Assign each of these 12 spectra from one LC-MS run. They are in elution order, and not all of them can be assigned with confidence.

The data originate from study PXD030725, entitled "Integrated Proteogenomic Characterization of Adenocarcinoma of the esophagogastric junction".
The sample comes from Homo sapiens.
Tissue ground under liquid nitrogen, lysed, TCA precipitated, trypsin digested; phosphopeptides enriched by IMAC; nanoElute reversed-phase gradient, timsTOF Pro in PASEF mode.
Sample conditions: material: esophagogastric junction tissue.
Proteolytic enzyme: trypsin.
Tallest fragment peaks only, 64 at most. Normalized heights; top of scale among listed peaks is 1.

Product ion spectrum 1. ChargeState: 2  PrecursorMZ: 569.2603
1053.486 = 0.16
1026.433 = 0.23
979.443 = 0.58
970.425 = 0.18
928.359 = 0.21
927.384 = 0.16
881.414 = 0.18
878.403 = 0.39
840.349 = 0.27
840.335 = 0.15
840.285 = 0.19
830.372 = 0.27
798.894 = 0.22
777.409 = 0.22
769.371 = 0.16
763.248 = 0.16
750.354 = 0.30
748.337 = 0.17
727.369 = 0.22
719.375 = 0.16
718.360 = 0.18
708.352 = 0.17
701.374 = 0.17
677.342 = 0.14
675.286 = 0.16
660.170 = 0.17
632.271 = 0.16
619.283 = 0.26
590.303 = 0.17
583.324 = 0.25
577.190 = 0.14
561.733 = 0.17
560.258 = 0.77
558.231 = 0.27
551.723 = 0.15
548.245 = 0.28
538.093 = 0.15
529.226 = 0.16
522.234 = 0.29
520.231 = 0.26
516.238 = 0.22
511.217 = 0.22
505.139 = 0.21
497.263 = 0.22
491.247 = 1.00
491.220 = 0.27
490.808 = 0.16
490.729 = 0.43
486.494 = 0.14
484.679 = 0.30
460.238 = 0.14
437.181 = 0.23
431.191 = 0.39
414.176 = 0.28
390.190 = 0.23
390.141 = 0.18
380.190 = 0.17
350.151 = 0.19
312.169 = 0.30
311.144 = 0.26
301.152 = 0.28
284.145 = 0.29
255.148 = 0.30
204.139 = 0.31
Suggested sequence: SATC(+57.02)QVTADGK
How sure: 99%
Alternatives: none
Precursor error: -6.3 ppm; Measured neutral mass: 1136.506 Da; Order not fixed by the main ion series: S1-A2, A8-K11
Assigned peaks:
| m/z | ion |
|---|---|
| 301.152 | y3-H2O |
| 390.141 | int TC(+57.02)Q |
| 431.191 | y8-NH3(2+) |
| 491.247 | y5 |
| 560.258 | parent-H2O(2+) |
| 590.303 | y6 |
| 718.360 | y7 |
| 748.337 | b7 |
| 878.403 | y8 |
| 979.443 | y9 |

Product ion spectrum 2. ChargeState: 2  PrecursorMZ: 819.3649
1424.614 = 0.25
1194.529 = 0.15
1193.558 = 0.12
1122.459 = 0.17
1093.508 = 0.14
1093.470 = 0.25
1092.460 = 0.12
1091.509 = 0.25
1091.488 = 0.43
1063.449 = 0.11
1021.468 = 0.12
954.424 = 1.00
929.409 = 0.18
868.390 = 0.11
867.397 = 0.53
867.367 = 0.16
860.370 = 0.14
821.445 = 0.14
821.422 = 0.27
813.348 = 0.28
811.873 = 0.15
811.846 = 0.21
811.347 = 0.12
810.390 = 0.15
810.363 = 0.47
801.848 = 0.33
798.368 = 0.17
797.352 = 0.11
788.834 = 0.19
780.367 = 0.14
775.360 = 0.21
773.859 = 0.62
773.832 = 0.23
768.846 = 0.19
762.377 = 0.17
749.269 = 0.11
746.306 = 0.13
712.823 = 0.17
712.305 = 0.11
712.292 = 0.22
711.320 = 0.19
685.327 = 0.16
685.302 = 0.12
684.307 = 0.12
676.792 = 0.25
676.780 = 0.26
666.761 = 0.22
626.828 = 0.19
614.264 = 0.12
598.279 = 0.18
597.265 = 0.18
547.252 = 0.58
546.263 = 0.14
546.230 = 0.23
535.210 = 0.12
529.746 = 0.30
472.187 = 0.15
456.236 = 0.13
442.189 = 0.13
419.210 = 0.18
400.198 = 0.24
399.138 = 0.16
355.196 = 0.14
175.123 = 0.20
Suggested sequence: TLAC(+57.02)THSSAYENQR
How sure: 99%
Alternatives: none
Precursor error: -6.8 ppm; Measured neutral mass: 1636.715 Da; Order not fixed by the main ion series: C4-T5, E11-R14
Assigned peaks:
| m/z | ion |
|---|---|
| 400.198 | y3-NH3 |
| 546.263 | y4 |
| 547.252 | b5 |
| 676.792 | y11(2+) |
| 684.307 | b6 |
| 712.305 | y12(2+) |
| 768.846 | y13(2+) |
| 780.367 | y6 |
| 810.363 | parent-H2O(2+) |
| 867.397 | y7 |
| 929.409 | b9 |
| 954.424 | y8 |
| 1091.488 | y9 |
| 1092.460 | b10 |

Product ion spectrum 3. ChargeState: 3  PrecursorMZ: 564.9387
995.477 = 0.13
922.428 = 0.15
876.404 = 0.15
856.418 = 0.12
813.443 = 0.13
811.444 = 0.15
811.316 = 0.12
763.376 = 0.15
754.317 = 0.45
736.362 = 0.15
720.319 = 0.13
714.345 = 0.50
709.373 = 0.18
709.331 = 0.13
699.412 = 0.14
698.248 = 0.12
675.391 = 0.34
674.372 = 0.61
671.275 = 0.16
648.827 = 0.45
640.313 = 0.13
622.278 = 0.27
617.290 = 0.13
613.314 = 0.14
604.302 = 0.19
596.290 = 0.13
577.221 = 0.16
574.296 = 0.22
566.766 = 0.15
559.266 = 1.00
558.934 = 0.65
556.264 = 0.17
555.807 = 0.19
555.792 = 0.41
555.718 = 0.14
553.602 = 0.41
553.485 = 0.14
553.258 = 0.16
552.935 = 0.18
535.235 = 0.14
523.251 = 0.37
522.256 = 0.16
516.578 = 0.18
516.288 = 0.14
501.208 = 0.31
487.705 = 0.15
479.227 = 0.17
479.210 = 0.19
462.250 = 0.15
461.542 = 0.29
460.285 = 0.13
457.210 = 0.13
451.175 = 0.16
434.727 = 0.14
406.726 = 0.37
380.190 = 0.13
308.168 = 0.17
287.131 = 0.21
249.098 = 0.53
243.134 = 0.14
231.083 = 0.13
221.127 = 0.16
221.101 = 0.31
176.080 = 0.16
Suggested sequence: QHMADLEGHLQSAQK
How sure: 99%
Alternatives: none
Precursor error: -6.3 ppm; Measured neutral mass: 1691.794 Da; Order not fixed by the main ion series: L6-E7, Q11-K15
Assigned peaks:
| m/z | ion |
|---|---|
| 249.098 | b2-NH3 |
| 287.131 | int QSA |
| 308.168 | int GHL |
| 434.727 | y8(2+) |
| 451.175 | b4-NH3 |
| 501.208 | b9-H2O(2+) |
| 522.256 | y14(3+) |
| 555.792 | y10(2+) |
| 558.934 | parent-H2O(3+) |
| 559.266 | parent-NH3(3+) |
| 566.766 | b10(2+) |
| 604.302 | y11-H2O(2+) |
| 613.314 | y11(2+) |
| 622.278 | b11-NH3(2+) |
| 640.313 | y12-NH3(2+) |
| 648.827 | y12(2+) |
| 674.372 | y6 |
| 714.345 | y13(2+) |
| 811.444 | y7 |

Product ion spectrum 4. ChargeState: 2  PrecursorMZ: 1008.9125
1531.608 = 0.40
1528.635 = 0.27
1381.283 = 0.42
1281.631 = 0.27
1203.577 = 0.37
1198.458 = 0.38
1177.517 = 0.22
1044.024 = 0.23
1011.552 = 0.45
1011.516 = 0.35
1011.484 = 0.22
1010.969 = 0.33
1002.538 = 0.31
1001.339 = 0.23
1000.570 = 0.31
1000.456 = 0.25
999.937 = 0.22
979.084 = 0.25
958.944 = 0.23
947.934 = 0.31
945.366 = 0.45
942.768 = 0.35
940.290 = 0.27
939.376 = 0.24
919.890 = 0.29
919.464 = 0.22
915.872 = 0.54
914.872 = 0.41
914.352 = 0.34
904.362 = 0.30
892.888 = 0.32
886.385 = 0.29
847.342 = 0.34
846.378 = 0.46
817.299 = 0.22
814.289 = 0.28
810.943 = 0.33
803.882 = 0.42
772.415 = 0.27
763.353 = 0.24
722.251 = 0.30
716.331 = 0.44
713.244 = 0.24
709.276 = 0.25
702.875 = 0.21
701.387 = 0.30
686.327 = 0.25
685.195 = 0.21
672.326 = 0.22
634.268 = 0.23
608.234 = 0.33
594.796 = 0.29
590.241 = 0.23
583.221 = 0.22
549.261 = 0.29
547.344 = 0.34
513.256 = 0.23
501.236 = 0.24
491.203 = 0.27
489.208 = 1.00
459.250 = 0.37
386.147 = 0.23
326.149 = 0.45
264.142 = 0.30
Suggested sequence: TSHYPYAEEVMQMC(+57.02)DR
How sure: 90%
Alternatives: none
Precursor error: -3.5 ppm; Measured neutral mass: 2015.810 Da; Order not fixed by the main ion series: T1-S2, P5-E9, Q12-R16
Assigned peaks:
| m/z | ion |
|---|---|
| 326.149 | b3 |
| 489.208 | b4 |
| 590.241 | y9-H2O(2+) |
| 709.276 | y5 |
| 914.872 | y14(2+) |
| 939.376 | y7 |
| 1177.517 | b10 |
| 1528.635 | y12 |

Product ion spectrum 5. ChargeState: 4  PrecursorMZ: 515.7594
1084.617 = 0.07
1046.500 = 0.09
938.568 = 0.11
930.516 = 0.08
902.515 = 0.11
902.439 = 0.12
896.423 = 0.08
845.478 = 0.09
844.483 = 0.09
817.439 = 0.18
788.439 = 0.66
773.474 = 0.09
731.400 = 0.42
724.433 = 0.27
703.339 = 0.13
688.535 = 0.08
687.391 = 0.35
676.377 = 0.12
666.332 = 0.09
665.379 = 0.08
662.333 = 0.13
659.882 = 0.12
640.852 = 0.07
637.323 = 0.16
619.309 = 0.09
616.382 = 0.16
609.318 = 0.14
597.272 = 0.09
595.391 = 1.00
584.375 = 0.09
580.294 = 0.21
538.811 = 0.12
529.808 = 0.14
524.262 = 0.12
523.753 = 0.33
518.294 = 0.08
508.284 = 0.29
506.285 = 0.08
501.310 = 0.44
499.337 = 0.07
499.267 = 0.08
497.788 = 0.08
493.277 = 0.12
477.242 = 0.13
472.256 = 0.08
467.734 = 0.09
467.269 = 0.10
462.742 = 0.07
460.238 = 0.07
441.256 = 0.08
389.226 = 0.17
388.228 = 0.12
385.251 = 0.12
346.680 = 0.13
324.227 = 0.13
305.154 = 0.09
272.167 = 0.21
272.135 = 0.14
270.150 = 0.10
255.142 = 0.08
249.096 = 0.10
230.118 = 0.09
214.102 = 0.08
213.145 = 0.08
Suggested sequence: LLEHVEMHGLYTEGLYR
How sure: 90%
Alternatives: none
Precursor error: -5.4 ppm; Measured neutral mass: 2059.008 Da; Order not fixed by the main ion series: L1-H4, V5-G9, Y11-T12, G14-R17
Assigned peaks:
| m/z | ion |
|---|---|
| 493.277 | b4 |
| 508.284 | y4 |
| 523.753 | b9(2+) |
| 580.294 | b10(2+) |
| 619.309 | y5-H2O |
| 637.323 | y5 |
| 703.339 | b12-H2O(2+) |
| 1046.500 | b9 |

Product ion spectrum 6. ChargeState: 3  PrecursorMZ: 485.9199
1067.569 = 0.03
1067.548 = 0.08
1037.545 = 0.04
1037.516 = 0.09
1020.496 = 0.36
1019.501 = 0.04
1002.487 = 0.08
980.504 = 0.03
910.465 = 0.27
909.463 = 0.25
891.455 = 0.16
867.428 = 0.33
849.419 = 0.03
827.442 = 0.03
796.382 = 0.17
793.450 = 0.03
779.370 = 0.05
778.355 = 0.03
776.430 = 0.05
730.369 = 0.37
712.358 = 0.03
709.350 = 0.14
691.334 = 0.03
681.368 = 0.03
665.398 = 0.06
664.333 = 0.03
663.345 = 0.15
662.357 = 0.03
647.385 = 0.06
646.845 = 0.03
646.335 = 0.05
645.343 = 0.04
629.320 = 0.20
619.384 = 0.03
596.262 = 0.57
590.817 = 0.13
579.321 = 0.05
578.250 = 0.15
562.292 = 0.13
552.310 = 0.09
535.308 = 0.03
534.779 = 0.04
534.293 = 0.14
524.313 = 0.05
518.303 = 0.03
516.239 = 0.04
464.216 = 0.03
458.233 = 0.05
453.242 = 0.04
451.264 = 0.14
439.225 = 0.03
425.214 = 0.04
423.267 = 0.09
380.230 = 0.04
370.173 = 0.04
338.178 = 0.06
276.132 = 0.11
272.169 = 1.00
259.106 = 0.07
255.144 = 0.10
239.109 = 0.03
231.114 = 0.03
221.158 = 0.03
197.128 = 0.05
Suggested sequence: FQLSIHTLEDPR
How sure: 99%
Alternatives: none
Precursor error: -9.5 ppm; Measured neutral mass: 1454.738 Da; Order not fixed by the main ion series: F1-Q2, E9-D10, P11-R12
Assigned peaks:
| m/z | ion |
|---|---|
| 255.144 | y2-NH3 |
| 259.106 | b2-NH3 |
| 272.169 | y2 |
| 276.132 | b2 |
| 338.178 | int SIH |
| 370.173 | y3-NH3 |
| 425.214 | y7-H2O(2+) |
| 439.225 | int SIHT |
| 451.264 | int LSIH |
| 458.233 | b4-H2O |
| 516.239 | y4 |
| 590.817 | y10(2+) |
| 629.320 | y5 |
| 646.335 | y11-NH3(2+) |
| 712.358 | y6-H2O |
| 730.369 | y6 |
| 827.442 | b7 |
| 849.419 | y7-H2O |
| 867.428 | y7 |
| 980.504 | y8 |
| 1067.548 | y9 |

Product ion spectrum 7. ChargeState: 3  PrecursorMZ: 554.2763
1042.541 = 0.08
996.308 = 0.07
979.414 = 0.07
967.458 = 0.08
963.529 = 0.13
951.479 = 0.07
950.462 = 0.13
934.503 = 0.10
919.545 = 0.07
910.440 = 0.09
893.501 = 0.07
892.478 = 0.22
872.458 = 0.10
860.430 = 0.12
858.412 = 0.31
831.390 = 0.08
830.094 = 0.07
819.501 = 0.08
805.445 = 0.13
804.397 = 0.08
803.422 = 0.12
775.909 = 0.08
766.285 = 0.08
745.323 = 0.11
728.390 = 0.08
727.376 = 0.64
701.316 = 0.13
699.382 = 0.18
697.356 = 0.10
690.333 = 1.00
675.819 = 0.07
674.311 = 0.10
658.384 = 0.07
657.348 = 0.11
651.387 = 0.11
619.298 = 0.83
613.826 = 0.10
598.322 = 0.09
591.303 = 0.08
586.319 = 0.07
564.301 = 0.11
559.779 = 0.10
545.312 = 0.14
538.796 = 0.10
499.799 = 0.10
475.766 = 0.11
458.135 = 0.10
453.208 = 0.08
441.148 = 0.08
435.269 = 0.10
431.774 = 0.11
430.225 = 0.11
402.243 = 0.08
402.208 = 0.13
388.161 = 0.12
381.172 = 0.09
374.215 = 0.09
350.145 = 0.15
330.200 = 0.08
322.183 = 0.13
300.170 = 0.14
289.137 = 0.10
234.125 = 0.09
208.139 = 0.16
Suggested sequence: AHILYEMLAGC(+57.02)VQR
How sure: 99%
Alternatives: none
Precursor error: -9.3 ppm; Measured neutral mass: 1659.807 Da; Order not fixed by the main ion series: A1-I3, Y5-E6, G10-C11, V12-R14
Assigned peaks:
| m/z | ion |
|---|---|
| 322.183 | b3 |
| 388.161 | int C(+57.02)VQ |
| 402.208 | y7(2+) |
| 402.243 | y3 |
| 435.269 | b4 |
| 619.298 | y5 |
| 690.333 | y6 |
| 699.382 | a6 |
| 727.376 | b6 |
| 803.422 | y7 |
| 858.412 | b7 |
| 1042.541 | b9 |

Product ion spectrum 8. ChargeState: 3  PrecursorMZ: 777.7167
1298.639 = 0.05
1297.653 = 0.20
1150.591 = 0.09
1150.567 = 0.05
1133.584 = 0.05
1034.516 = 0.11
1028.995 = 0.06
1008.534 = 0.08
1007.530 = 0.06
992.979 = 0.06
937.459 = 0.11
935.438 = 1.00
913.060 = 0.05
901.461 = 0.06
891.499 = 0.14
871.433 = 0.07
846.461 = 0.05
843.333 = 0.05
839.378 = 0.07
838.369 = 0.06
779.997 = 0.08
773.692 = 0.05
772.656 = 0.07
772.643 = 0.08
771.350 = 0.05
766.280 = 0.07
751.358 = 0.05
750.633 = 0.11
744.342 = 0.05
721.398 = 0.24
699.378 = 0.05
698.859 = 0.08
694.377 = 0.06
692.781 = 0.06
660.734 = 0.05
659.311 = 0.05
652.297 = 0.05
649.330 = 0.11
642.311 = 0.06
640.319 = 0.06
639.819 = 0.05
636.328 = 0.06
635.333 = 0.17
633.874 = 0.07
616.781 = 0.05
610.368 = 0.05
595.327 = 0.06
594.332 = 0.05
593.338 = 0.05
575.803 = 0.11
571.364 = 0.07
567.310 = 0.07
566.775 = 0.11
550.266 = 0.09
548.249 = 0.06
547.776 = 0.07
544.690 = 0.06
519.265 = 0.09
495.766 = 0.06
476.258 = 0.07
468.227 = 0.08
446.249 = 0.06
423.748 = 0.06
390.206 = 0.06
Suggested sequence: HTLQLQGLDSGFVPSVQDFDK
How sure: 90%
Alternatives: none
Precursor error: -11.1 ppm; Measured neutral mass: 2330.128 Da; Order not fixed by the main ion series: H1-L5, G7-L8, D9-G11, P14-S15, Q17-K21
Assigned peaks:
| m/z | ion |
|---|---|
| 446.249 | b8(2+) |
| 468.227 | y8(2+) |
| 575.803 | b11(2+) |
| 593.338 | b5 |
| 640.319 | b12-H2O(2+) |
| 649.330 | b12(2+) |
| 652.297 | y5 |
| 698.859 | b13(2+) |
| 721.398 | b6 |
| 751.358 | y6 |
| 891.499 | b8 |
| 935.438 | y8 |
| 1034.516 | y9 |
| 1150.591 | b11 |
| 1297.653 | b12 |

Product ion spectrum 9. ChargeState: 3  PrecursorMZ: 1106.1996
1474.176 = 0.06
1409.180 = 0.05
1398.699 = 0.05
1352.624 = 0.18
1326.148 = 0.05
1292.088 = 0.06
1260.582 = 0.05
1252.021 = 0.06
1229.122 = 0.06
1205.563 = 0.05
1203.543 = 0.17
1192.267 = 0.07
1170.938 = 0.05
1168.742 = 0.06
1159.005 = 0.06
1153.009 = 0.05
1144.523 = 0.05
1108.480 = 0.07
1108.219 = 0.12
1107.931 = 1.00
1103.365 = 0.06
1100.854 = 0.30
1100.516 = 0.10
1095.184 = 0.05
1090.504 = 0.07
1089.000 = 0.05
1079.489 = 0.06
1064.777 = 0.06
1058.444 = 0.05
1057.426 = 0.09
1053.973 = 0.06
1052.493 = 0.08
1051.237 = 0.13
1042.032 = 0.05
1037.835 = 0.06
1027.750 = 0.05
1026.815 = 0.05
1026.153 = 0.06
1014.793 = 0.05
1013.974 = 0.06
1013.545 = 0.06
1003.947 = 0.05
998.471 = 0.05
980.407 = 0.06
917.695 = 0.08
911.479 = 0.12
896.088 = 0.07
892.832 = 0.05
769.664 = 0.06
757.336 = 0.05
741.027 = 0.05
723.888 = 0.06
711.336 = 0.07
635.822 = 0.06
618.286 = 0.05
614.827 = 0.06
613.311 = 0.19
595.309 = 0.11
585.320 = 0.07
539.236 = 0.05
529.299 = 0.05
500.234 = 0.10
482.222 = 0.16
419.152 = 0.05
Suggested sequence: EIQELGQLTQAVQQC(+57.02)IEAAGHEHQPDMQK
How sure: 90%
Alternatives: none
Precursor error: +4.7 ppm; Measured neutral mass: 3315.577 Da; Order not fixed by the main ion series: E1-E4, G6-L8, A11-V12, Q13-Q24, D26-K29
Assigned peaks:
| m/z | ion |
|---|---|
| 482.222 | b4-H2O |
| 500.234 | b4 |
| 585.320 | a5 |
| 595.309 | b5-H2O |
| 613.311 | b5 |
| 618.286 | y5 |
| 911.479 | b8 |
| 1003.947 | y17(2+) |
| 1089.000 | y19(2+) |
| 1100.516 | parent-NH3(3+) |
| 1100.854 | parent-NH3(3+) M+1 |
| 1144.523 | y20-NH3(2+) |
| 1153.009 | y20(2+) |
| 1203.543 | y21(2+) |
| 1352.624 | y24(2+) |
| 1398.699 | b25(2+) |
| 1409.180 | y25(2+) |

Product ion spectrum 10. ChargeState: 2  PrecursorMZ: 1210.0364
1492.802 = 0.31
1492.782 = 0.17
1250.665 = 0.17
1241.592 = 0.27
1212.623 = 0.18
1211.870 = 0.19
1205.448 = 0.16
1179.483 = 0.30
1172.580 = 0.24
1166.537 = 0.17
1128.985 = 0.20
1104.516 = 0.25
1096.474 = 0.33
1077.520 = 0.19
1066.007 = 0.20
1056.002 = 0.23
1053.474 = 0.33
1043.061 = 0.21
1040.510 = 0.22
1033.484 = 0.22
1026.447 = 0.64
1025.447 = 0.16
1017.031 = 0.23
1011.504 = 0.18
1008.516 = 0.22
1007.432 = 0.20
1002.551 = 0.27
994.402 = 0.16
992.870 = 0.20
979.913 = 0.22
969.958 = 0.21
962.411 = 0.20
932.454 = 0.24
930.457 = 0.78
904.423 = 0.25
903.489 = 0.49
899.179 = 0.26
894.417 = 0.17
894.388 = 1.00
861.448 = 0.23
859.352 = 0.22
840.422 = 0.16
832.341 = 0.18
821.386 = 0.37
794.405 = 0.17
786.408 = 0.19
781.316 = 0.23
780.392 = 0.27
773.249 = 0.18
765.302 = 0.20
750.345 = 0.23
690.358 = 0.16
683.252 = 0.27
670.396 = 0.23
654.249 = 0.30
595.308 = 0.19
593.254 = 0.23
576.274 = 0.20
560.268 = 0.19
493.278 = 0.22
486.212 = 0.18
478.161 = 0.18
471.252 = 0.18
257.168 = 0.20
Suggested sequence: MGQDSYVLMASSQAEMEEWVK
How sure: 90%
Alternatives: none
Precursor error: +1.7 ppm; Measured neutral mass: 2418.058 Da; Order not fixed by the main ion series: M1-V7, S11-E15, E17-K21
Assigned peaks:
| m/z | ion |
|---|---|
| 690.358 | y5 |
| 781.316 | b7 |
| 821.386 | y6 |
| 894.417 | b8 |
| 1007.432 | b9-H2O |
| 1025.447 | b9 |
| 1096.474 | b10 |

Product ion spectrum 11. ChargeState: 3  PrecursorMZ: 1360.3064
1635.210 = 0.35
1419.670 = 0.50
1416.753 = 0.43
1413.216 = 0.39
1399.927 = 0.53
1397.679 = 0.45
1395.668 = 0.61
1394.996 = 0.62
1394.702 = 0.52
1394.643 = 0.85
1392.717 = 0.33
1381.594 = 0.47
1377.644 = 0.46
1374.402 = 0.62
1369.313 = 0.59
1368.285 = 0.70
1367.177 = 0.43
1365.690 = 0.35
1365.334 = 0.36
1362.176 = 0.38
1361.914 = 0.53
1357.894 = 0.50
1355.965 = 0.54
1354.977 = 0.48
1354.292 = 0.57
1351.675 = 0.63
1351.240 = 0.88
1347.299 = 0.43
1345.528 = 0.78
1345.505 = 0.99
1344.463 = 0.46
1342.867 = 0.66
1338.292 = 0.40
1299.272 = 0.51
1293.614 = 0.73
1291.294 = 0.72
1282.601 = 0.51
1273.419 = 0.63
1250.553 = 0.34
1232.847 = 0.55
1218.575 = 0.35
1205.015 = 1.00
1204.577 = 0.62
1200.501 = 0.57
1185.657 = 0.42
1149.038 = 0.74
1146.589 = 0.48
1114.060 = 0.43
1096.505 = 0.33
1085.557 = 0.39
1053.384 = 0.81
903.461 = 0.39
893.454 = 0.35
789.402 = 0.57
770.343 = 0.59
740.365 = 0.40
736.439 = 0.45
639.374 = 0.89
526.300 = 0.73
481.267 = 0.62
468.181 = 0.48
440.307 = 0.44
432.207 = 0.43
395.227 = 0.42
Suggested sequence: LANVQLLDTDGGFVHSDGAISC(+57.02)HDMFDFLHLTGGGYAK
How sure: 60%
Alternatives: none
Measured neutral mass: 4077.897 Da
Assigned peaks:
| m/z | ion |
|---|---|
| 526.300 | b5 |
| 639.374 | b6 |
| 903.461 | y9 |
| 1146.589 | y11-NH3 |
| 1149.038 | y21(2+) |
| 1204.577 | b23(2+) |
| 1354.292 | parent-H2O(3+) |

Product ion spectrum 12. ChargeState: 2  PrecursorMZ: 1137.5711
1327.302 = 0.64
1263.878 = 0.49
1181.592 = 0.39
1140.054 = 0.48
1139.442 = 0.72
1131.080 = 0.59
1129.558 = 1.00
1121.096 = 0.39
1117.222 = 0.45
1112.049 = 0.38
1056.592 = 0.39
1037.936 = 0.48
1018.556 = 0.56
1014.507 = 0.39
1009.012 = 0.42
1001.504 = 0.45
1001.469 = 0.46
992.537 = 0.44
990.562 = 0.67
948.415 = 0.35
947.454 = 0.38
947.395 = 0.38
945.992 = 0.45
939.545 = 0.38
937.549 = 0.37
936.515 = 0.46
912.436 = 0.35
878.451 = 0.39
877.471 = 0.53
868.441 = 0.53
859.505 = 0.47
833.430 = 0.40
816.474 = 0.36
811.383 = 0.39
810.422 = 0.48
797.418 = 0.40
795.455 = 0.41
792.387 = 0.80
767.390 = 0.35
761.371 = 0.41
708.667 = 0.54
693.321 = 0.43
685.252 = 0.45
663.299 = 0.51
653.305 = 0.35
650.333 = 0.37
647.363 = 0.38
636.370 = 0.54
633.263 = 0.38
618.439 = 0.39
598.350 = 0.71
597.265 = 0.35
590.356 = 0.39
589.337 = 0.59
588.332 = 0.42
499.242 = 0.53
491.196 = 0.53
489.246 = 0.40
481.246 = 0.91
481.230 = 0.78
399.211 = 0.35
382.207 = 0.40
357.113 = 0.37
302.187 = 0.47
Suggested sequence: EQQIETVC(+57.02)ETIQNLVDNIK
How sure: 60%
Alternatives: none
Measured neutral mass: 2273.128 Da
Assigned peaks:
| m/z | ion |
|---|---|
| 481.246 | b4-H2O |
| 499.242 | b4 |
| 588.332 | y5 |
| 811.383 | b7-NH3 |
| 1009.012 | y17(2+) |
| 1056.592 | y9 |